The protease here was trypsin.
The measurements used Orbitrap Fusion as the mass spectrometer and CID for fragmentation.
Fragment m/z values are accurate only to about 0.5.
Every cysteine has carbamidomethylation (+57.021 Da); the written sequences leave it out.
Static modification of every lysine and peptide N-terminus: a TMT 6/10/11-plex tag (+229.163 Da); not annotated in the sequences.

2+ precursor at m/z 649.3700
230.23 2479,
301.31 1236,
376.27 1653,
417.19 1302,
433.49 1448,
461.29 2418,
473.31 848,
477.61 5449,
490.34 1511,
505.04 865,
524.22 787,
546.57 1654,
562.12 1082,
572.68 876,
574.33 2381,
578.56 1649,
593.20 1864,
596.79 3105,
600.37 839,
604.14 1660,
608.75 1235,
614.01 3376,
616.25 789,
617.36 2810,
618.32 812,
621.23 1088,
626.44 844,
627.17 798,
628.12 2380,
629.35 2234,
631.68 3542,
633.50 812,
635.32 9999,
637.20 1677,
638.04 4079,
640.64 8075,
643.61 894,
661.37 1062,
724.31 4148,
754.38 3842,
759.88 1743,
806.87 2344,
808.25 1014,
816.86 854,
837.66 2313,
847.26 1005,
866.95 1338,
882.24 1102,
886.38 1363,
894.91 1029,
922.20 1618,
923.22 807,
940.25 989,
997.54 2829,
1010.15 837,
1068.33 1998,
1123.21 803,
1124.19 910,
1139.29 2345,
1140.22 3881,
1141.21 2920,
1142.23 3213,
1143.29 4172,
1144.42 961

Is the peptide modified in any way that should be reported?
No, there is none to report.

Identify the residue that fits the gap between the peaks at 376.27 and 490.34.
The residue mass of asparagine (N) is 114.04, which matches the gap of 114.07.

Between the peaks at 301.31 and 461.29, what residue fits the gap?
Here the gap is 159.98, a match for cysteine (C) with carbamidomethylation with its residue mass of 160.03.

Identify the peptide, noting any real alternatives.
ACISFNK (0.99)

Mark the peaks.
301.31 b1; 376.27 y1; 461.29 b2; 473.31 y2-NH3; 490.34 y2; 574.33 b3; 640.64 prec-H2O++; 661.37 b4; 724.31 y4; 997.54 y6

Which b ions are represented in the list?
b1, b2, b3 and b4.